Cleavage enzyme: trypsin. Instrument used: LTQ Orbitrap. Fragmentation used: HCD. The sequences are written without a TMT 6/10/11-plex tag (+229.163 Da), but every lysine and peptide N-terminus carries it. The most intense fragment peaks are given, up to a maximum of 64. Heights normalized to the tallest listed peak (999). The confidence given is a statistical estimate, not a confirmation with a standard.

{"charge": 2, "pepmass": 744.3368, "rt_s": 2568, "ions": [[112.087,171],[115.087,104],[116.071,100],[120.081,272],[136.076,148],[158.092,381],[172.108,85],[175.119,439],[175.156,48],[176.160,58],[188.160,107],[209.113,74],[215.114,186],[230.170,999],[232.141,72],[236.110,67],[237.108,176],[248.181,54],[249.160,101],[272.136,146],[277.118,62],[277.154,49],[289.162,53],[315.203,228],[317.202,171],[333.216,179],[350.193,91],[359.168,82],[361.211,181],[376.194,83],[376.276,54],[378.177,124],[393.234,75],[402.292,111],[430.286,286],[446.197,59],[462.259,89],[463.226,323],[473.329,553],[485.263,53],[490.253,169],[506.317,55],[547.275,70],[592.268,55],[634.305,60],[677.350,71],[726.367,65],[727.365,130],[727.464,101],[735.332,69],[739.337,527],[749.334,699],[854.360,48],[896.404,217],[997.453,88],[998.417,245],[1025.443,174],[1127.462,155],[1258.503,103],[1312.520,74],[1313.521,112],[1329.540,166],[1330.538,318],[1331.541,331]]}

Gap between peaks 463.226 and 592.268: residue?
Taking the difference yields 129.042, in agreement with glutamate (E), residue mass 129.043.

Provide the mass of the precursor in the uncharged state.
Take the m/z, subtract 1.00728, multiply what remains by 2, and you get 1486.659 Da.

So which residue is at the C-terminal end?
R (arginine).

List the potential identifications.
MEGSDFESSGGR - 99%

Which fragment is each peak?
m/z 112.087: immonium R-NH3
m/z 120.081: immonium F
m/z 158.092: y1-NH3
m/z 175.119: y1
m/z 215.114: y2-NH3
m/z 230.170: intact tag
m/z 232.141: y2
m/z 272.136: y3-NH3
m/z 277.118: internal-FE
m/z 289.162: y3
m/z 333.216: a1
m/z 359.168: y4-NH3
m/z 361.211: b1
m/z 376.194: y4
m/z 446.197: y5-NH3
m/z 462.259: a2
m/z 463.226: y5
m/z 490.253: b2
m/z 547.275: b3
m/z 592.268: y6
m/z 634.305: b4
m/z 735.332: parent-H2O++
m/z 739.337: y7
m/z 749.334: b5
m/z 854.360: y8
m/z 896.404: b6
m/z 997.453: a7
m/z 998.417: y10
m/z 1025.443: b7
m/z 1127.462: y11

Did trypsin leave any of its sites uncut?
Missed cleavages: none.

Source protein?
Inhibitor of growth protein 5 (ING5, Q8WYH8), residues 115 to 126.